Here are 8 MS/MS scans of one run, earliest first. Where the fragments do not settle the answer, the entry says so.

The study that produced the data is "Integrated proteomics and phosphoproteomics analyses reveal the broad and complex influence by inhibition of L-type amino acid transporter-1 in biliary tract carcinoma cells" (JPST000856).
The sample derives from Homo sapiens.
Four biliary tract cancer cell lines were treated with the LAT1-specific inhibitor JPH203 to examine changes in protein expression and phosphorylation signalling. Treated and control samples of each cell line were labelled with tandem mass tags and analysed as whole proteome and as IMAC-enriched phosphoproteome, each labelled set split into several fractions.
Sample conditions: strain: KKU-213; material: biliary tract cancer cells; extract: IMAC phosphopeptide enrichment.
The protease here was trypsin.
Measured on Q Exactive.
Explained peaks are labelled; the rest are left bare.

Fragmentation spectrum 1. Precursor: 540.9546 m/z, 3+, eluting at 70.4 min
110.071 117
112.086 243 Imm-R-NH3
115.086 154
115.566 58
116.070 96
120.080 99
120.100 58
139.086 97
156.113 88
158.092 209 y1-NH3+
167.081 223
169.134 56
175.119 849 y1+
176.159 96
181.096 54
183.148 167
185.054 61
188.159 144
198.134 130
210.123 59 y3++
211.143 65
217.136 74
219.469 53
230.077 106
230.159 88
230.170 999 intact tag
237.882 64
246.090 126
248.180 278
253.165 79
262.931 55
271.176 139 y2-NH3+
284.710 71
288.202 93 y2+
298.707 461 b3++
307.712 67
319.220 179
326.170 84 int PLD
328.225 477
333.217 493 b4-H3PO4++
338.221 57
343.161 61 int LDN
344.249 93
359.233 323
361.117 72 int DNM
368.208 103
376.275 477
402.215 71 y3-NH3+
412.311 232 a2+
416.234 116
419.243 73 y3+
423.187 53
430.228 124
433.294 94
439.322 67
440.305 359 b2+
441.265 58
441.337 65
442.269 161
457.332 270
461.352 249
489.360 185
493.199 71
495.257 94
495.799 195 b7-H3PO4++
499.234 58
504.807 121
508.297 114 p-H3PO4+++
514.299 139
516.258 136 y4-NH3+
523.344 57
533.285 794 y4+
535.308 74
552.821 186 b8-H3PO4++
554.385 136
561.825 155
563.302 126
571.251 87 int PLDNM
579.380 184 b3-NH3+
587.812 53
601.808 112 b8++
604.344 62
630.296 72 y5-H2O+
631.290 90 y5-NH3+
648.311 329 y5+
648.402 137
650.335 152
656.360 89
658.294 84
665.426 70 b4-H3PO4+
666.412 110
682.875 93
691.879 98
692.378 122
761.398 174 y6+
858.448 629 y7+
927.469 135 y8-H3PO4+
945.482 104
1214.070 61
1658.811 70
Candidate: (tmt)-PLRS(ph)PLDNMIR
Match probability: 0.99
Cleavages seen: 9 of 10
Precursor neutral mass: 1619.842 Da

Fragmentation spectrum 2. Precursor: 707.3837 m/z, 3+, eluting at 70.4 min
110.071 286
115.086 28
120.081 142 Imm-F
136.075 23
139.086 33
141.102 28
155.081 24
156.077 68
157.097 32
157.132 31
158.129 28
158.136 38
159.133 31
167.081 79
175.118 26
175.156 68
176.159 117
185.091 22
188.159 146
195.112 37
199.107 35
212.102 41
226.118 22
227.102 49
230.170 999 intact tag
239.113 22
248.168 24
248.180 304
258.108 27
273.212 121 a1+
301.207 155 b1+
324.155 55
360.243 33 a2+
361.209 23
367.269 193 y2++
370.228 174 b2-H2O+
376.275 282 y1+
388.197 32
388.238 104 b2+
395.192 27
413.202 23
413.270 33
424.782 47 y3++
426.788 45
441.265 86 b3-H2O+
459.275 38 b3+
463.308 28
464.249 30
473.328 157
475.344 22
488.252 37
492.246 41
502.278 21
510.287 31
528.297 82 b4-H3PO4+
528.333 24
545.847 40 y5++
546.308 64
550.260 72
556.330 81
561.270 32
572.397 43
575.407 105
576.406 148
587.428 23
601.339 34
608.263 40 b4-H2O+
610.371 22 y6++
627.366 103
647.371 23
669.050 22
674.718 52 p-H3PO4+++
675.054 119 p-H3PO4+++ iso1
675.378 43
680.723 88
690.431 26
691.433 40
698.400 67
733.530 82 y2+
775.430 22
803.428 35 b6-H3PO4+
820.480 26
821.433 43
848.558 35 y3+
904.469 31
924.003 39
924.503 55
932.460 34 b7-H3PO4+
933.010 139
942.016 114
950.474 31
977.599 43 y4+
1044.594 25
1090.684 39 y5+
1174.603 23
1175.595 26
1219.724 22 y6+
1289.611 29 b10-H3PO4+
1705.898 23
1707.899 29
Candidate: (tmt)-ASAS(ph)FQELEDK(tmt)K(tmt)
Match probability: 0.90
Next best: (tmt)-AS(ph)ASFQELEDK(tmt)K(tmt) (0.05)
The fragments leave the site open.
Cleavages seen: 9 of 11
Precursor neutral mass: 2119.129 Da

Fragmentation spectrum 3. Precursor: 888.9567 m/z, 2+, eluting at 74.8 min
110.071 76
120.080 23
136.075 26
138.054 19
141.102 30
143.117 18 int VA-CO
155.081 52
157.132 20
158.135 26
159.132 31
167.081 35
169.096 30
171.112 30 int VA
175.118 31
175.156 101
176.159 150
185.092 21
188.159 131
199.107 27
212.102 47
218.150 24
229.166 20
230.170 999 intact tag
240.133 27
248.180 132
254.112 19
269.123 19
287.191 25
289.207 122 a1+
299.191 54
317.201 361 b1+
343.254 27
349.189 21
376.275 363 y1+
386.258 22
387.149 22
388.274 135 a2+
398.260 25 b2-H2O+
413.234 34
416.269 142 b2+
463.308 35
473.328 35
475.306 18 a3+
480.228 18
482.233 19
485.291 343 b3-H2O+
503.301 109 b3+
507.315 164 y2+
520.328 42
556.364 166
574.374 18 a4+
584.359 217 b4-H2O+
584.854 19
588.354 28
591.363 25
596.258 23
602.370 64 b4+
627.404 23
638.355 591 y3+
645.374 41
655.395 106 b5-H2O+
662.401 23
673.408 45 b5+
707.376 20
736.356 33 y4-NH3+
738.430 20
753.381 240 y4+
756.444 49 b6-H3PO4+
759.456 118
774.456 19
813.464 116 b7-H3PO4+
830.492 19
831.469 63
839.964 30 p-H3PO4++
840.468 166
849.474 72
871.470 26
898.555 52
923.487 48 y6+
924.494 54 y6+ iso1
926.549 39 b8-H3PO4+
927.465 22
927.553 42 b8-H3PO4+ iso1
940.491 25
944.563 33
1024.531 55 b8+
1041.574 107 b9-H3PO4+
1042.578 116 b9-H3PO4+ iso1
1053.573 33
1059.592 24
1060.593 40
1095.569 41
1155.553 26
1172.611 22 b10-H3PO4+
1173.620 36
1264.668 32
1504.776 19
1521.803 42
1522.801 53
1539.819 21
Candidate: (tmt)-SVSVAT(ph)GLN(deam)MMK(tmt)
Match probability: 0.90
Cleavages seen: 10 of 11
Precursor neutral mass: 1775.899 Da

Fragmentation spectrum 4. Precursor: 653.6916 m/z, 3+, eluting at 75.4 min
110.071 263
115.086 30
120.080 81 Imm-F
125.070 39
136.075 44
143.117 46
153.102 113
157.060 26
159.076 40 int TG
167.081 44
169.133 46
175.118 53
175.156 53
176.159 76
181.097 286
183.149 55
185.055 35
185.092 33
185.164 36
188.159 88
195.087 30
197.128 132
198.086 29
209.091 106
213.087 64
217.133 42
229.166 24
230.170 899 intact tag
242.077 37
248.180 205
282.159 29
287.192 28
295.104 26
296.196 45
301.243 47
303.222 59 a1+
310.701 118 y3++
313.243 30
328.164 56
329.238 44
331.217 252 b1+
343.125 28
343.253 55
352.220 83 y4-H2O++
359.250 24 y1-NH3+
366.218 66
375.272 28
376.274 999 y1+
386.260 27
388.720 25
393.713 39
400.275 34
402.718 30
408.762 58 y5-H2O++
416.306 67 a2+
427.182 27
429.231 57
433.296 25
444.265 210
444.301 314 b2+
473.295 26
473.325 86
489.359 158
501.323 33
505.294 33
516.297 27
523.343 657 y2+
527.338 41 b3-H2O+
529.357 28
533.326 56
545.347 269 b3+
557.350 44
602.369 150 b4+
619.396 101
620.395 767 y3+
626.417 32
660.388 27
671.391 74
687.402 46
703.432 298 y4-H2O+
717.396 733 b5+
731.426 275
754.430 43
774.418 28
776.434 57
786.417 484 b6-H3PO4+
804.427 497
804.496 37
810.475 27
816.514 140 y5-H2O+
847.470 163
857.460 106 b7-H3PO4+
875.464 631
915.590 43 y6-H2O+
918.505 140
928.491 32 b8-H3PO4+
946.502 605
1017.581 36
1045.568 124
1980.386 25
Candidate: (tmt)-TITGN(deam)S(ph)AAVITPFK(tmt)
Match probability: 0.65
Next best: another sequence or form (0.35)
Precursor neutral mass: 1958.053 Da

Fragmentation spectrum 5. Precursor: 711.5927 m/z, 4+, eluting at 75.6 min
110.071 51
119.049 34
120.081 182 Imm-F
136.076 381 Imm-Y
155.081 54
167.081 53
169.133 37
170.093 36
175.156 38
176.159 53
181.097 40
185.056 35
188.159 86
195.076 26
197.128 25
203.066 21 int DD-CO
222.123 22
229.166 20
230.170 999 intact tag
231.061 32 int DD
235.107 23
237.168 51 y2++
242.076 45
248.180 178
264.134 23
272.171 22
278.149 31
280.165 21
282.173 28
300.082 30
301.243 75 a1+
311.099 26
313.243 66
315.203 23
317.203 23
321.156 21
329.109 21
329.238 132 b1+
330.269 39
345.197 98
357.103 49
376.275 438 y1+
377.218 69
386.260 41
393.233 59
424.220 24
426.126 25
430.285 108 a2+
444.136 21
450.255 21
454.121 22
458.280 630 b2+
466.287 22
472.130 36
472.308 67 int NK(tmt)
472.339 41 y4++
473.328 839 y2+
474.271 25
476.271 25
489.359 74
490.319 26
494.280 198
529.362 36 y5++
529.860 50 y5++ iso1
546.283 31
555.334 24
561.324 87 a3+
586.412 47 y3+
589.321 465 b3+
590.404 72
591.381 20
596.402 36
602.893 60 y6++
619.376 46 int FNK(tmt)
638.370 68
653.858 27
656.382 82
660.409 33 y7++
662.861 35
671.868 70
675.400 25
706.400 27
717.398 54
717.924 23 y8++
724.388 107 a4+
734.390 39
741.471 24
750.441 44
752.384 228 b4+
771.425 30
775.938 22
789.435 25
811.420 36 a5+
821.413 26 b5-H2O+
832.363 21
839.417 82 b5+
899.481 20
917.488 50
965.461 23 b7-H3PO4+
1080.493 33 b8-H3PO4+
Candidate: (tmt)-VEMYSGS(ph)DDDDDFNK(tmt)LPK(tmt) picked at isotope +1
Match probability: 0.95
Next best: (tmt)-VEMYS(ph)GSDDDDDFNK(tmt)LPK(tmt) picked at isotope +1 (0.05)
The fragments leave the site open.
Cleavages seen: 13 of 17
Precursor neutral mass: 2842.342 Da (M+1 peak)

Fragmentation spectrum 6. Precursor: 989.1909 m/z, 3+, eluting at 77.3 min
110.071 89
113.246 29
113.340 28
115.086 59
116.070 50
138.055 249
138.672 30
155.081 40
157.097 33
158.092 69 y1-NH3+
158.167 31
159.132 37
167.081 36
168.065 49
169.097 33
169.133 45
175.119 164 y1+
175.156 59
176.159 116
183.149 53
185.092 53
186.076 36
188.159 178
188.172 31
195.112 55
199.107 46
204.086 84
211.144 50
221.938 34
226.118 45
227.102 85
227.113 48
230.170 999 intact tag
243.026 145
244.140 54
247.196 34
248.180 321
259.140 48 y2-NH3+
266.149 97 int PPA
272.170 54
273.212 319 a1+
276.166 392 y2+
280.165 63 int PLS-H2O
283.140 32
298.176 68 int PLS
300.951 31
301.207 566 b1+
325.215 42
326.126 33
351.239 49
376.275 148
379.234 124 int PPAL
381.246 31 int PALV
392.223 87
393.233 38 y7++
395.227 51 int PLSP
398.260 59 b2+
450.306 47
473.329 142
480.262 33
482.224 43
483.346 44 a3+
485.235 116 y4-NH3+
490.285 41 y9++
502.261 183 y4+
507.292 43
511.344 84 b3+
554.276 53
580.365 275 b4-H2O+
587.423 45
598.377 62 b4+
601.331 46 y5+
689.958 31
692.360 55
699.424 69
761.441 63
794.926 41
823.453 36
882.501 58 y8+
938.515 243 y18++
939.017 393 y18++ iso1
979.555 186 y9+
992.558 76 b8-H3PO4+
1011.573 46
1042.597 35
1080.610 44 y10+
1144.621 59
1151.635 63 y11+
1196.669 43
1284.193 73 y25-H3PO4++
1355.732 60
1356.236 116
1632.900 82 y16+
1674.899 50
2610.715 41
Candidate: (tmt)-APLSPS(ph)LN(deam)SRPSPISATPPALVPETR
Match probability: 0.90
Cleavages seen: 15 of 25
Precursor neutral mass: 2964.551 Da

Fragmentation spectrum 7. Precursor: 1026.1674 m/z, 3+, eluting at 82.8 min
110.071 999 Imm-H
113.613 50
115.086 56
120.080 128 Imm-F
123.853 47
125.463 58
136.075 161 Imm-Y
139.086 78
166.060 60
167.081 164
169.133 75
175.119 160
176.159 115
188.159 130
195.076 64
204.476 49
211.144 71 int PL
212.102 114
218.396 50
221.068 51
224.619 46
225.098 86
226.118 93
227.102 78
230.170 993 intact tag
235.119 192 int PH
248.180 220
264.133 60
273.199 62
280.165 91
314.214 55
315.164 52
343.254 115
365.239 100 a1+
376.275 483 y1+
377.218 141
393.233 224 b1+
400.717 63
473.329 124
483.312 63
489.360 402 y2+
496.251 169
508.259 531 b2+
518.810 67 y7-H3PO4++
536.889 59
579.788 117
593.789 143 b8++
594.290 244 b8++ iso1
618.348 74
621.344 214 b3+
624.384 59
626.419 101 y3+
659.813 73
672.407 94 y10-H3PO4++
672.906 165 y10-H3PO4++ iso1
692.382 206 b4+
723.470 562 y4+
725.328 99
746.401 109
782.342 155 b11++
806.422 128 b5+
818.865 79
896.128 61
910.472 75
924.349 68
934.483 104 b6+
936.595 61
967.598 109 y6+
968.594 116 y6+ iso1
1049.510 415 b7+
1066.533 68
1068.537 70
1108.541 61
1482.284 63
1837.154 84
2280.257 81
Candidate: (tmt)-YDLANQDHMMDAPPLS(ph)PFPHIK(tmt) picked at isotope +1
Match probability: 0.99
Cleavages seen: 14 of 21
Precursor neutral mass: 3075.480 Da (M+1 peak)

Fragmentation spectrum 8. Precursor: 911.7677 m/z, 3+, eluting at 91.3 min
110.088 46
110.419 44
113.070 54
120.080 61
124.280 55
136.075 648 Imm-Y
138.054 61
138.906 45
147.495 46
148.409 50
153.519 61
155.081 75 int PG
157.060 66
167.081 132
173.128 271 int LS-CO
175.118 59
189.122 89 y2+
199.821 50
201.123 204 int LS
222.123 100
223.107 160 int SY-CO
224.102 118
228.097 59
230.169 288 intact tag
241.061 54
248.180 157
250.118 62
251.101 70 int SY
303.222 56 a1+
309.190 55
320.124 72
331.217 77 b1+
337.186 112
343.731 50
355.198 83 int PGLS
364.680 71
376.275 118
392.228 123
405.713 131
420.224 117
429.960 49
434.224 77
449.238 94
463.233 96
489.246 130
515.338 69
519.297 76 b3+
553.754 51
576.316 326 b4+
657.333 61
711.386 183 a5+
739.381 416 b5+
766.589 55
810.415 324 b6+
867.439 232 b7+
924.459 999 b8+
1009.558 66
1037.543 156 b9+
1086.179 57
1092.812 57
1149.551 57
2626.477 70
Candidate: (tmt)-TTSGYAGGLSSAYGGLTS(ph)PGLSYSLG
Match probability: 0.40
Next best: (tmt)-TTSGYAGGLS(ph)SAYGGLTSPGLSYSLG (0.15); (tmt)-TTSGYAGGLSS(ph)AYGGLTSPGLSYSLG (0.15); (tmt)-TTSGYAGGLSSAYGGLT(ph)SPGLSYSLG (0.05); another sequence or form (0.25)
The fragments leave the site open.
Precursor neutral mass: 2732.281 Da